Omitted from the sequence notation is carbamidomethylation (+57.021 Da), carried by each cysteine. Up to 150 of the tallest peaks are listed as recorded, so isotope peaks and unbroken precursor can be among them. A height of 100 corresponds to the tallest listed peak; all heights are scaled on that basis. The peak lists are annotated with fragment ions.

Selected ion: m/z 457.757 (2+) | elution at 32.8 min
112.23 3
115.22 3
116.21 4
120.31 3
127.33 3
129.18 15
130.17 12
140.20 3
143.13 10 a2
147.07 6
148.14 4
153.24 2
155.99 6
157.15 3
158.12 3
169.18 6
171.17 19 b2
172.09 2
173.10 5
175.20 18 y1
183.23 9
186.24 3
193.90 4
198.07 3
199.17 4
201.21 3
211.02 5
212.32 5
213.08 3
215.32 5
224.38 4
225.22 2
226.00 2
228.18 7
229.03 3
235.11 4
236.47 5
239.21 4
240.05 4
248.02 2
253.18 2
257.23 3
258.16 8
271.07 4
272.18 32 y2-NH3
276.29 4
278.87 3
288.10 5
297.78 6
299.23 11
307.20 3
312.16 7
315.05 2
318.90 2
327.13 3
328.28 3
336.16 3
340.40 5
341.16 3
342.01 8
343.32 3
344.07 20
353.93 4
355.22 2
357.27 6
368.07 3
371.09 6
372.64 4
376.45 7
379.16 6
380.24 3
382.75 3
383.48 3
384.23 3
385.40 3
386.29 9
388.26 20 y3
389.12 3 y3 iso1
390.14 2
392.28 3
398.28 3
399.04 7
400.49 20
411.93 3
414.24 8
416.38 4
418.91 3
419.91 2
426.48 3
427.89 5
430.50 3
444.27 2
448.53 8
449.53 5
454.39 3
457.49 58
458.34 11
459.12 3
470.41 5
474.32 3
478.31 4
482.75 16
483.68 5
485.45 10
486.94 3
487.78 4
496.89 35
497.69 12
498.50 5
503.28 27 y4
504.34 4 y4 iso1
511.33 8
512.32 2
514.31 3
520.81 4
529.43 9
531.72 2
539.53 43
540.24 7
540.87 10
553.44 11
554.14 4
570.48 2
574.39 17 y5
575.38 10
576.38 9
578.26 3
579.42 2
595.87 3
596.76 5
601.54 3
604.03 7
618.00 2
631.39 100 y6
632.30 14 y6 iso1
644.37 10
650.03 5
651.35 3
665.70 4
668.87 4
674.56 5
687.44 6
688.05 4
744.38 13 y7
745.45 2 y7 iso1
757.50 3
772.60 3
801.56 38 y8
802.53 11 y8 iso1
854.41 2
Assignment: IGIGADVNR
Reliability: 0.99
Modifications: none
Intensity explained: 29%
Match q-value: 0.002

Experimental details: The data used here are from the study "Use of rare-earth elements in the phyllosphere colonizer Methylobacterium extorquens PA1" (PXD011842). Species sampled: Methylorubrum extorquens PA1. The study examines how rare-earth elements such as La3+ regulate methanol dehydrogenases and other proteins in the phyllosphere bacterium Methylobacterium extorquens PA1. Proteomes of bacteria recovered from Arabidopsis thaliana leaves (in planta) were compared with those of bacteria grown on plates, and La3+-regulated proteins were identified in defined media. The sample: strain: PA1; material: bacterial cells. Protein cleavage by trypsin. The peptide ions were fragmented by HCD; the mass spectrometer was Orbitrap Fusion. MS2 resolution: low (0.5 m/z tolerance).